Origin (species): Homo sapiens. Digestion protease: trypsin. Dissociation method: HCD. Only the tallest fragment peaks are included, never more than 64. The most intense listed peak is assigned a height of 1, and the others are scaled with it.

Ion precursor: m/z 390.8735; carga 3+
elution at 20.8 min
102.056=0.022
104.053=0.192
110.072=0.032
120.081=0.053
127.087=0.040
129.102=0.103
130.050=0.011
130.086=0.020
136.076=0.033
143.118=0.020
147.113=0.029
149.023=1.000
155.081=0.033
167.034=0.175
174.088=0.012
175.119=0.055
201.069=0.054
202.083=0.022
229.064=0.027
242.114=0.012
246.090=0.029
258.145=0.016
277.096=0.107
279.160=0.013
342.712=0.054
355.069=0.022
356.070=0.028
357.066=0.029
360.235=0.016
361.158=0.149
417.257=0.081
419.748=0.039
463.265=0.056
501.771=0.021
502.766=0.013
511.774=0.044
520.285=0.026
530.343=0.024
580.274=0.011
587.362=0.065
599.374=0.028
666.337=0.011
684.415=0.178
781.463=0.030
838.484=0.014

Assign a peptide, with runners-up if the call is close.
MNSGPPGLGGKR
Est. probability: 99%

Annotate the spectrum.
175.119 y1 +R; 360.235 y3 +GK; 417.257 y4 +G; 530.343 y5 +L; 587.362 y6 +G; 684.415 y7 +P; 342.712 y7(2+); 781.463 y8 +P; 838.484 y9 +G; 419.748 y9(2+); 463.265 y10(2+) +S; 520.285 y11(2+) +N; 246.090 b2 +MN; 511.774 y11-NH3(2+); 229.064 b2-NH3; 242.114 SGP internal; 104.053 immonium M

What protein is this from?
Ribosome biogenesis regulatory protein homolog (RRS1, Q15050), residues 342 to 353.